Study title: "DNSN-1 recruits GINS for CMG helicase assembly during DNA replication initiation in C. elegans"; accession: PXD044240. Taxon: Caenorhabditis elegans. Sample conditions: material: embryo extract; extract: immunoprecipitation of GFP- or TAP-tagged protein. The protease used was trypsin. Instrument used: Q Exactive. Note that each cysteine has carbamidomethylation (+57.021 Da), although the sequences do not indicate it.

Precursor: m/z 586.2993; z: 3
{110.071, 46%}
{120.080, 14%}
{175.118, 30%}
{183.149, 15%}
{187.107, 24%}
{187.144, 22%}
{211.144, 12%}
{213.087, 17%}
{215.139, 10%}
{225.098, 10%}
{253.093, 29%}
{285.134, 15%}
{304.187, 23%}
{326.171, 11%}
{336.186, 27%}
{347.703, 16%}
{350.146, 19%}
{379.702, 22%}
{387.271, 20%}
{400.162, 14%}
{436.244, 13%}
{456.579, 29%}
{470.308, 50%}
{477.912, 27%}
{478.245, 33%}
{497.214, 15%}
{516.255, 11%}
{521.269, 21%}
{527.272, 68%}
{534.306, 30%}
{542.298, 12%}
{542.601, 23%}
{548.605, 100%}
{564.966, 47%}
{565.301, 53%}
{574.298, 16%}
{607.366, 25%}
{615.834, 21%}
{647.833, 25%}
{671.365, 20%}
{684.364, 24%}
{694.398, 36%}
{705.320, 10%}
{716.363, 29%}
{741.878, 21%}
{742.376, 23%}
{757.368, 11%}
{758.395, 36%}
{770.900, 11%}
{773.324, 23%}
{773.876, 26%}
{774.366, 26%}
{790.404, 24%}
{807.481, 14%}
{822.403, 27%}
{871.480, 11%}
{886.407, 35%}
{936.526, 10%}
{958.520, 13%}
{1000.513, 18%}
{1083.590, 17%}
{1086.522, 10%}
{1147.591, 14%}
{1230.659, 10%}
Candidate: LPDHFFEISHM[+15.9949]LVR
P(correct): 99%
Elemental formula: C81H121N21O21S
Bond coverage: 12 of 13
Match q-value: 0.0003
From protein: Probable DNA replication complex GINS protein PSF2 (psf-2, O62193)
Position in protein: 88-101
Neutral mass: 1755.876 Da
Order taken from the database: L12-V13
Ions assigned:
{110.071, 46%} immonium H
{120.080, 14%} immonium F
{175.118, 30%} y1
{183.149, 15%} a2
{187.107, 24%} none
{187.144, 22%} none
{211.144, 12%} b2
{213.087, 17%} none
{215.139, 10%} none
{225.098, 10%} none
{253.093, 29%} none
{285.134, 15%} none
{304.187, 23%} y5-CH4SO²⁺
{326.171, 11%} b3
{336.186, 27%} y5²⁺
{347.703, 16%} y6-CH4SO²⁺
{350.146, 19%} int PDH
{379.702, 22%} y6²⁺
{387.271, 20%} y3
{400.162, 14%} int DHF
{436.244, 13%} y7²⁺
{456.579, 29%} none
{470.308, 50%} y4-CH4SO
{477.912, 27%} y11³⁺
{478.245, 33%} y11³⁺+i
{497.214, 15%} int PDHF
{516.255, 11%} y12³⁺
{521.269, 21%} none
{527.272, 68%} none
{534.306, 30%} y4
{542.298, 12%} y9-CH4SO²⁺
{542.601, 23%} none
{548.605, 100%} y13³⁺
{564.966, 47%} precursor-CH4SO³⁺
{565.301, 53%} precursor-CH4SO³⁺+i
{574.298, 16%} y9²⁺
{607.366, 25%} y5-CH4SO
{615.834, 21%} y10-CH4SO²⁺
{647.833, 25%} y10²⁺
{671.365, 20%} y5
{684.364, 24%} y11-CH4SO²⁺
{694.398, 36%} y6-CH4SO
{705.320, 10%} none
{716.363, 29%} y11²⁺
{741.878, 21%} y12-CH4SO²⁺
{742.376, 23%} y12-CH4SO²⁺+i
{757.368, 11%} b6
{758.395, 36%} y6
{770.900, 11%} none
{773.324, 23%} int PDHFFE
{773.876, 26%} y12²⁺
{774.366, 26%} none
{790.404, 24%} y13-CH4SO²⁺
{807.481, 14%} y7-CH4SO
{822.403, 27%} y13²⁺
{871.480, 11%} y7
{886.407, 35%} b7
{936.526, 10%} y8-CH4SO
{958.520, 13%} none
{1000.513, 18%} none
{1083.590, 17%} y9-CH4SO
{1086.522, 10%} b9
{1147.591, 14%} y9
{1230.659, 10%} y10-CH4SO